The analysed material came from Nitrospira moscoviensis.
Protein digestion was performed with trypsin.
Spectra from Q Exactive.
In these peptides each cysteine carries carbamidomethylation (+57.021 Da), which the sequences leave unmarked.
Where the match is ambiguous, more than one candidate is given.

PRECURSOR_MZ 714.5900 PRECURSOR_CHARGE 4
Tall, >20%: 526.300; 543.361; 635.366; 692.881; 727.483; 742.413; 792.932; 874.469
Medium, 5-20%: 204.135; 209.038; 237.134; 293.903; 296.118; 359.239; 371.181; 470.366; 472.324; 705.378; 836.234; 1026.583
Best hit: VHM[Oxidation]TYEDSEYTVDSRPSDAIALALR
Est. probability: 0.90
Runners-up: none
Monoisotopic mass: 2854.3443 Da | Mass error: -4.7 ppm | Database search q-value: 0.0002 | Measured neutral mass: 2854.331 Da | Residues whose order the peaks leave open: V1-H2, M3-E9, S14-R15, P16-D18, A19-I20, A23-R25
Fragment annotation: {"b2": 237.134, "y3": 359.239, "y4": 472.324, "y5": 543.361, "y12++": 635.366, "y13++": 692.881, "y7": 727.483, "y14++": 742.413, "y15++": 792.932, "y16++": 874.469, "y10": 1026.583}